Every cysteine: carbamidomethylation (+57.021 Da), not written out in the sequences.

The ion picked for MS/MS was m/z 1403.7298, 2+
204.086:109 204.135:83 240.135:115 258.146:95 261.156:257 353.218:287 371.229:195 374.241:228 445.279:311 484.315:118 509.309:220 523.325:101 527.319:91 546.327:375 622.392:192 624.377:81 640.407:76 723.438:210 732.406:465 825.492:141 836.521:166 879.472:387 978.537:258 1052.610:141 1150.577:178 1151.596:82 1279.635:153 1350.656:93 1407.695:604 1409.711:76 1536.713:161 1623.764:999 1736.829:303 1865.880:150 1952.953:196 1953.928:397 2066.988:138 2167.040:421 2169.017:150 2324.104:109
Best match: LGSILGVTLSEISEGAEGDVFWTALGGK (almost certain)
Bonds covered: 21 of 27; Source protein: Gelsolin (gsnb, F1QQQ5); Location: 568-595; Precursor neutral mass: 2805.445 Da; Order not fixed by the main ion series: L1-S3, G6-V7, T8-L9, G18-D19, G27-K28
Ion assignments:
204.14: y2
240.14: b3-H2O
258.15: b3
261.16: y3
353.22: b4-H2O
371.23: b4
374.24: y4
445.28: y5
484.32: b5
523.33: b6-H2O
546.33: y6
622.39: b7-H2O
640.41: b7
723.44: b8-H2O
732.41: y7
836.52: b9-H2O
879.47: y8
978.54: y9
1052.61: b11-H2O
1150.58: y11
1279.64: y12
1350.66: y13
1407.70: y14
1536.71: y15
1623.76: y16
1736.83: y17
1865.88: y18
1952.95: y19
2167.04: y21

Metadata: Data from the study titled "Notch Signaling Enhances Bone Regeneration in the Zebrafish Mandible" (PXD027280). The sample is from Danio rerio. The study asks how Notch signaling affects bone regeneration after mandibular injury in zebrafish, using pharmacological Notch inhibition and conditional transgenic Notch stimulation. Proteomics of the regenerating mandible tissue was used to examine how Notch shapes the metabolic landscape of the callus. Recorded for this sample: material: regenerating mandible tissue. Digested with trypsin. Acquisition instrument: Q Exactive HF. Fragment m/z values are singly charged equivalents where a charge could be assigned, and as recorded otherwise.